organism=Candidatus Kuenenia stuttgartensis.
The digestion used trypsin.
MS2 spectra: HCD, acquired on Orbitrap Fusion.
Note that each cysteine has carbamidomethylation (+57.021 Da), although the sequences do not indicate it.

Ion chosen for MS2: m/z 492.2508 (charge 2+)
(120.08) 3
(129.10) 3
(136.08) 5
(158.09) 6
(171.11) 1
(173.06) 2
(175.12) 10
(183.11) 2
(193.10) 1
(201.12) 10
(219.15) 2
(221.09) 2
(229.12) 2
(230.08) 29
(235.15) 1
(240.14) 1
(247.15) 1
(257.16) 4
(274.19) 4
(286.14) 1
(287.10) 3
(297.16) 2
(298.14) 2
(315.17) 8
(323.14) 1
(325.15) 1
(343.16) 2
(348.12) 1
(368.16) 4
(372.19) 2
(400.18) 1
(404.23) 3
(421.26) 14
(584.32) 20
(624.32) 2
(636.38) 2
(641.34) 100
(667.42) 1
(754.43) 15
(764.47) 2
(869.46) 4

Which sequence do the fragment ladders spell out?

Precursor neutral mass is 982.487 Da (m/z 492.2508, charge state 2+).

y series from the C-terminal end, starting value H2O + H+ (19.018):
y1 175.12: +156.10 = R
y2 274.19: +99.07 = V
y3 421.26: +147.07 = F
y4 584.32: +163.06 = Y
y5 641.34: +57.02 = G
y6 754.43: +113.09 = L/I
y7 869.46: +115.03 = D
Whole peptide (MH+) minus the last y ion: 114.03 = a mass that would fit N, or G + G

b series, N-terminal end first, starting from the mass of a proton (1.007):
b 230.08: +229.07 = tentatively D + N, order unknown
b 343.16: +113.08 = L/I
b 400.18: +57.02 = G

These steps get as far as [gap 114.03]DLGYFVR, leaving the gaps open. Any L could be I.

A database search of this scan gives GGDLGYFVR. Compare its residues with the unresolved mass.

114.03: GG, 114.043 by calculation
Calculated mass 982.487 Da; observed 982.487 Da.

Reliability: very strong
Peak annotations: 175.12 -> y1; 274.19 -> y2; 421.26 -> y3; 584.32 -> y4; 641.34 -> y5; 754.43 -> y6; 869.46 -> y7; 230.08 -> b3; 343.16 -> b4; 400.18 -> b5; 158.09 -> y1-NH3; 257.16 -> y2-NH3; 404.23 -> y3-NH3; 624.32 -> y5-NH3; 325.15 -> b4-H2O; 315.17 -> a4; 372.19 -> a5; 171.11 -> internal LG; 173.06 -> internal GD; 193.10 -> internal GY-CO; 201.12 -> internal DL-CO; 219.15 -> internal FV-CO; 221.09 -> internal GY; 229.12 -> internal DL; 247.15 -> internal FV; 286.14 -> internal GDL; 368.16 -> internal GYF; 120.08 -> imm(F); 136.08 -> imm(Y)